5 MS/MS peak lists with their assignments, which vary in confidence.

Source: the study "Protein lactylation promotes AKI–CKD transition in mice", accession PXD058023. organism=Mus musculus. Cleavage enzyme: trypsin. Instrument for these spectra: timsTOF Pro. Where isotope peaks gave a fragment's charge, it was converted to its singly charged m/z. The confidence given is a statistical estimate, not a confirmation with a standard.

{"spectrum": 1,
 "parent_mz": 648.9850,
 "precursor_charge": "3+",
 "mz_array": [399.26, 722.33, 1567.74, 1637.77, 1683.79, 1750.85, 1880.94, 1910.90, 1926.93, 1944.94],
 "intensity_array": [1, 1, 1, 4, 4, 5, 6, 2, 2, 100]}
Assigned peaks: nothing assigned
Plausible peptides: none found

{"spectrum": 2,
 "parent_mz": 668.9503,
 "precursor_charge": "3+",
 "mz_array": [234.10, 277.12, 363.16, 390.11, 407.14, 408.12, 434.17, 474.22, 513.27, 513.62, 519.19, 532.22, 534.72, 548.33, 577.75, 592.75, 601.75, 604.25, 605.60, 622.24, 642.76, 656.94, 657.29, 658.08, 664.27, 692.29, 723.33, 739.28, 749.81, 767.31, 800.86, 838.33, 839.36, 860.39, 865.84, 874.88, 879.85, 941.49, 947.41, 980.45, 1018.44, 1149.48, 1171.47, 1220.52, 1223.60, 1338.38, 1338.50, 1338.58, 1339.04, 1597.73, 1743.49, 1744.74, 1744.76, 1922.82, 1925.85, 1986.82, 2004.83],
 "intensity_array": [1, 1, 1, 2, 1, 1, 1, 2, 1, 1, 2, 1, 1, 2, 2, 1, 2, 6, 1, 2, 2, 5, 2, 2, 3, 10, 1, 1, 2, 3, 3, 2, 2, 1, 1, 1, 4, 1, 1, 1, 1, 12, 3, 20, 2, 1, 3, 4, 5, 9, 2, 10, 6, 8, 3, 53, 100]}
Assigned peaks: 390.11 = b3-H2O; 408.12 = b3; 474.22 = y8 2+; 601.75 = y11-H2O 2+; 604.25 = b4-H2O; 692.29 = b11 2+; 723.33 = y6; 767.31 = b5-H2O; 838.33 = b6-H2O; 860.39 = y7; 947.41 = y8; 1149.48 = y10; 1220.52 = y11; 1597.73 = y13; 1744.76 = y14; 2004.83 = p
Plausible peptides:
#1 EMM[+15.9949]K[+86.0368]YASDSHTC[+57.0215]VDTK (medium)
#2 EM[+15.9949]MK[+86.0368]YASDSHTC[+57.0215]VDTK (very low)
The peaks do not settle the modification site.

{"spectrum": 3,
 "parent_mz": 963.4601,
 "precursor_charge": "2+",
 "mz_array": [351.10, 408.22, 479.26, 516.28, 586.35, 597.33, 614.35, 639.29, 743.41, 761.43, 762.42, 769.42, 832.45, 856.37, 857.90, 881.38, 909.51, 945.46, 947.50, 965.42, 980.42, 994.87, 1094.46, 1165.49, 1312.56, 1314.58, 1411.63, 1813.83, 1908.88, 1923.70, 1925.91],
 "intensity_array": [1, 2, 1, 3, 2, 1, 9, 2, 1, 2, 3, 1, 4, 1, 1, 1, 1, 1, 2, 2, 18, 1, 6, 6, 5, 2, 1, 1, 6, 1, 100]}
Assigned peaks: 408.22 = y4; 479.26 = y5; 586.35 = a5; 597.33 = b5-NH3; 614.35 = b5; 639.29 = y6; 743.41 = b6-H2O; 761.43 = b6; 832.45 = b7; 980.42 = y9; 1094.46 = y10; 1165.49 = y11; 1312.56 = y12; 1411.63 = y13; 1925.91 = p
Plausible peptides:
#1 ITNK[+58.0055]VFANPEDC[+57.0215]AGFGK (medium)

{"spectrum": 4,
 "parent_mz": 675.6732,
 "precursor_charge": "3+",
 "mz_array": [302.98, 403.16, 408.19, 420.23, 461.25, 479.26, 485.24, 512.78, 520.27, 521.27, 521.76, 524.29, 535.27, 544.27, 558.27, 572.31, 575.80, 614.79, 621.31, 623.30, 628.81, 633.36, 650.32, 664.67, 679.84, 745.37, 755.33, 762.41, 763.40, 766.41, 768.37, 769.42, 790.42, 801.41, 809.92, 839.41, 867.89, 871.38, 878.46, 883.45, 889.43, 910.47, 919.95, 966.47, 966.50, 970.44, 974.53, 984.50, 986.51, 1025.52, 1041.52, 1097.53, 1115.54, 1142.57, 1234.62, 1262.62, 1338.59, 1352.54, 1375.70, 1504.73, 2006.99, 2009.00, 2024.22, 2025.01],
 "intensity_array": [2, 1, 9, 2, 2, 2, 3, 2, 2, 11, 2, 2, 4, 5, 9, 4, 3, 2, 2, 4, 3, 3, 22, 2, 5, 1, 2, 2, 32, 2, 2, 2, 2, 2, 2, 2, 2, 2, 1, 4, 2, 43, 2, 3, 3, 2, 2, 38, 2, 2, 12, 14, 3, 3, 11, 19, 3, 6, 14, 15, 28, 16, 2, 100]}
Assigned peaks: 408.19 = y3; 521.27 = y4; 558.27 = b9 2+; 623.30 = b10-NH3 2+; 628.81 = y10 2+; 650.32 = y5; 679.84 = b11-NH3 2+; 763.40 = y6; 769.42 = b6; 883.45 = b7; 889.43 = b14 2+; 910.47 = y7; 966.50 = b8-H2O; 984.50 = b8; 1041.52 = y8; 1097.53 = b9-H2O; 1115.54 = b9; 1142.57 = y9; 1234.62 = a10; 1262.62 = b10; 1375.70 = b11; 1504.73 = b12; 2025.01 = p
Plausible peptides:
#1 KPEEAK[+86.0368]NTMFLEIC[+57.0215]TK (medium)
#2 K[+86.0368]PEEAKNTMFLEIC[+57.0215]TK (very low)
The peaks do not settle the modification site.

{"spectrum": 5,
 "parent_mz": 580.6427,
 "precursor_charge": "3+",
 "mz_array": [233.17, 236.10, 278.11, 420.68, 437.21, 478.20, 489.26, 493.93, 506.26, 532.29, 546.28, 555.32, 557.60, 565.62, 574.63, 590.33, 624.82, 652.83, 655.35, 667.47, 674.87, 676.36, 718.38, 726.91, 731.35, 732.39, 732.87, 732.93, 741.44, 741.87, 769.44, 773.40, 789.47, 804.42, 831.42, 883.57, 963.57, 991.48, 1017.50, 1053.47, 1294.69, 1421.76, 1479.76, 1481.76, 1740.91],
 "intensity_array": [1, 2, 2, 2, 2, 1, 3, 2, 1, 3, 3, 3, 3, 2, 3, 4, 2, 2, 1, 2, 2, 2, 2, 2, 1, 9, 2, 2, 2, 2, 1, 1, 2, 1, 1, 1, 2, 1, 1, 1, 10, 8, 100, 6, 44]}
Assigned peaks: nothing assigned
Plausible peptides: not identified